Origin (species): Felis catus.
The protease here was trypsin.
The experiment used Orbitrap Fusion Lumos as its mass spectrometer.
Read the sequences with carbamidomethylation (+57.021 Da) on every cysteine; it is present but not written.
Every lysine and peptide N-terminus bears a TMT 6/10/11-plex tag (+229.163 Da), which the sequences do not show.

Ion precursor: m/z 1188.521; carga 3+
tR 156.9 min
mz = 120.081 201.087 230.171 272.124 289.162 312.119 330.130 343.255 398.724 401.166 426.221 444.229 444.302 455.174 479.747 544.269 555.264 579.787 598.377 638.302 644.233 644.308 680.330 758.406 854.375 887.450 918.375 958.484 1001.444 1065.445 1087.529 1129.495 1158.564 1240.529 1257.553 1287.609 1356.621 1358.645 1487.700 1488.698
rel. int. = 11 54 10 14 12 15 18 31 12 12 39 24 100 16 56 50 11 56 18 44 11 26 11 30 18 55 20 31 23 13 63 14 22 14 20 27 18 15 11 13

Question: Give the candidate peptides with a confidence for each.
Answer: LTPGCEAEAEAEAMCFFVQQFTDM[+15.9949]EHNR
Match confidence: 0.98
Close rivals: none close

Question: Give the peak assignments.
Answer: 120.081 is imm(F), 201.087 is internal EA, 230.171 is cleaved tag, 272.124 is internal AEA, 289.162 is y2, 312.119 is internal EAE-H2O, 330.130 is internal EAE, 343.255 is b1, 401.166 is internal EAEA, 426.221 is y3, 444.302 is b2, 455.174 is internal CFF, 555.264 is y4, 598.377 is b4, 638.302 is y5-CH4SO, 644.233 is internal PGCEAE, 758.406 is b5, 854.375 is y7-CH4SO, 887.450 is b6, 918.375 is y7, 958.484 is b7, 1001.444 is y8-CH4SO, 1065.445 is y8, 1087.529 is b8, 1129.495 is y9-CH4SO, 1158.564 is b9, 1257.553 is y10-CH4SO, 1287.609 is b10, 1358.645 is b11, 1487.700 is b12, 1488.698 is b12 iso1

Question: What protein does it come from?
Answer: Fatty acid synthase (FASN, A0ABI7YDG3), residues 2512 to 2539.

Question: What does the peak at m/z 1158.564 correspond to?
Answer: The peak at m/z 1158.564 is assigned to b9, which represents the first 9 residues (LTPGCEAEA), charge 1+.

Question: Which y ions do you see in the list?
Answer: y2, y3, y4, y7 and y8.

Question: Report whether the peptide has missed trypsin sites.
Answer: Missed cleavages: none.